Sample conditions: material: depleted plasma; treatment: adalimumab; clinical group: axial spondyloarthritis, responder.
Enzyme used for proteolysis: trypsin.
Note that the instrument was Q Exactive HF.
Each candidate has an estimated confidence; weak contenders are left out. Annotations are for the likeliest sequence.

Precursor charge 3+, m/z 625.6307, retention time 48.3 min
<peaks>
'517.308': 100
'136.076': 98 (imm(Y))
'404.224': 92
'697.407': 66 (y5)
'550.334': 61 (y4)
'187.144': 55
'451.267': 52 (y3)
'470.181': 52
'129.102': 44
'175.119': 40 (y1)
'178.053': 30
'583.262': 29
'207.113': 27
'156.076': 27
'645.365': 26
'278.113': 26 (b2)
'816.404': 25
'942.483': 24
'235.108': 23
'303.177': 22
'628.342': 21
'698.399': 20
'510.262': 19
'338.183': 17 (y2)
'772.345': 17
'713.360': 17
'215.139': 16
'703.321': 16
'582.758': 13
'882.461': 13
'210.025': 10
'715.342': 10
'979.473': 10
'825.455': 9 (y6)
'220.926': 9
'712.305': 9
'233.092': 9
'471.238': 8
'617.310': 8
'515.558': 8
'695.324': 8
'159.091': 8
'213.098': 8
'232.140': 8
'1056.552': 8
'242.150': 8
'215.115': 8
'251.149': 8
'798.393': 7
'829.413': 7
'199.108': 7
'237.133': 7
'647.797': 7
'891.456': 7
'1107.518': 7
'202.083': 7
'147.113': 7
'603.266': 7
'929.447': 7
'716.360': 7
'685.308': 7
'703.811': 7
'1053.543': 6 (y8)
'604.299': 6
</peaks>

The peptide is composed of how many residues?
15 residues.

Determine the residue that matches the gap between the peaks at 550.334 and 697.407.
A difference of 147.073 is observed; it matches phenylalanine (F), residue mass 147.068.

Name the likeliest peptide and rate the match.
YNSQNQSNNQFVLYR, firm, 99%

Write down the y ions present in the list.
y1, y2, y3, y4, y5, y6 and y8.

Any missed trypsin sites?
There are none.